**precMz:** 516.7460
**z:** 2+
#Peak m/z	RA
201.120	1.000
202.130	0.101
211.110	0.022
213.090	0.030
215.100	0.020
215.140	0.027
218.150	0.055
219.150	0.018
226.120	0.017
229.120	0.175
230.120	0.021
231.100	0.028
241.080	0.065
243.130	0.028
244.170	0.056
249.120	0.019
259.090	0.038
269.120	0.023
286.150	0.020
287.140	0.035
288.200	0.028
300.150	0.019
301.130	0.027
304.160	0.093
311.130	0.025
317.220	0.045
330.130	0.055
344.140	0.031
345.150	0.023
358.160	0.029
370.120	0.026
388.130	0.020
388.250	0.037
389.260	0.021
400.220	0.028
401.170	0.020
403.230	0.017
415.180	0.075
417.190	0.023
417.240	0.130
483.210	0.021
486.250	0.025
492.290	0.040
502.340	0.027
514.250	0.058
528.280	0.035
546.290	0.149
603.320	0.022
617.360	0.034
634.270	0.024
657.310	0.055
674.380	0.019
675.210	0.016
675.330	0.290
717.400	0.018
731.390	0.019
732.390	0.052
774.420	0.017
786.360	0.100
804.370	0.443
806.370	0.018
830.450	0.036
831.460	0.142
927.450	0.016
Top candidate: DLEEELER
How sure: almost certain
PTMs: none | Monoisotopic mass: 1031.4771 Da | Intensity explained: 64% | Bond coverage: 5 of 7 | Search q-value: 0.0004 | From protein: Melanoma inhibitory activity protein 2 (Mia2, A0A8I5ZSK4) | Measured neutral mass: 1031.477 Da
Marked peaks: a_2 (201.120) | b_2-H2O (211.110) | b_2 (229.120) | internal-EE-H2O (241.080) | internal-EE (259.090) | y_2-H2O (286.150) | y_2-NH3 (287.140) | y_2 (304.160) | b_3 (358.160) | y_3-NH3 (400.220) | y_3 (417.240) | y_4-H2O (528.280) | y_4 (546.290) | y_5-H2O (657.310) | y_5 (675.330) | y_6-H2O (786.360) | y_6 (804.370)

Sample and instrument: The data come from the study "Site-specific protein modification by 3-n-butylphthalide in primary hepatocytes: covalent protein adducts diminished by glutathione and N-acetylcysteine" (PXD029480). Taxonomy: Rattus norvegicus. Digestion of the proteins employed trypsin. The instrument in this experiment was Q Exactive HF-X.